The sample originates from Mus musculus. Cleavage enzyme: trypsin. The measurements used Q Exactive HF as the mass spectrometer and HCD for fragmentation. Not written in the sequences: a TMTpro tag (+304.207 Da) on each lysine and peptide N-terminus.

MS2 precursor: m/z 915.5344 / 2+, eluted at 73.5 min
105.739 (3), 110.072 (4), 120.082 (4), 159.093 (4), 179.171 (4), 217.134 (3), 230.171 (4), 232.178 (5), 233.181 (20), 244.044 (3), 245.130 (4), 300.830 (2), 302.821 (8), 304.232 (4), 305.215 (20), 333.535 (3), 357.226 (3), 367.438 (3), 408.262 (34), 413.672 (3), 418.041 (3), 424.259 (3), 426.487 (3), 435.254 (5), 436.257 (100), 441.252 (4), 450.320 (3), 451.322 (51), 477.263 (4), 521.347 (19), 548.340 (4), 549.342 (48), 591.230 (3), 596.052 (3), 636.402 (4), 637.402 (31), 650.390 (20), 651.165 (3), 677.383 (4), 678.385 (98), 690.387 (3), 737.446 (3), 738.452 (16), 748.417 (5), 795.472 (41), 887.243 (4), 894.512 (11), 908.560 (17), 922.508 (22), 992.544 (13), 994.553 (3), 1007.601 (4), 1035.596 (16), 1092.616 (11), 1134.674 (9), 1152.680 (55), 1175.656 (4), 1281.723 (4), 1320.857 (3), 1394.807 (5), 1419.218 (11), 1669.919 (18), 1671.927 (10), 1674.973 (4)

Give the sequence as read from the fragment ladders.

Neutral precursor mass: 1829.054 Da, from m/z 915.5344 at charge 2+.

y ladder, read from the C-terminal end, beginning with water plus a proton (19.018):
y1 451.322: +432.304 = K(+304.21)
y2 637.402: +186.080 = W
y3 738.452: +101.050 = T
y4 795.472: +57.020 = G
y5 908.560: +113.088 = L/I
y7 1152.680: +244.120 = a gap (could be F + P, or L/I + M, in either order)
y8 1281.723: +129.043 = E
y9 1394.807: +113.084 = L/I
Final y -> MH+: 435.25 = M with the terminal +304.21

Beginning at a proton (1.007), read the b ions from the N-terminus:
b1 436.257: +435.250 = M with the terminal +304.21
b2 549.342: +113.085 = L/I
b3 678.385: +129.043 = E
b5 922.508: +244.123 = a gap (could be F + P, or L/I + M, in either order)
b6 1035.596: +113.088 = L/I
b7 1092.616: +57.020 = G
Difference between MH+ less water and the last b ion: 719.43 = a gap, left open

Partial sequence: MLE<244.123>LGTWK. L = Leu or Ile.

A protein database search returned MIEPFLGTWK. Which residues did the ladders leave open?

PF weighs 244.121, for the gap of 244.123.
The peptide's calculated mass is 1829.041 Da.

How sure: 0.99
What each peak is:
- y1, 451.322
- y2, 637.402
- y3, 738.452
- y4, 795.472
- y5, 908.560
- y7, 1152.680
- y8, 1281.723
- y9, 1394.807
- b1, 436.257
- b2, 549.342
- b3, 678.385
- b5, 922.508
- b6, 1035.596
- b7, 1092.616
- y7-H2O, 1134.674
- b8-H2O, 1175.656
- a1, 408.262
- a2, 521.347
- a3, 650.390
- a5, 894.512
- a6, 1007.601
- internal-PF-CO, 217.134
- internal-PF, 245.130
- imm(F), 120.082
- imm(W), 159.093
- cleaved tag, 305.215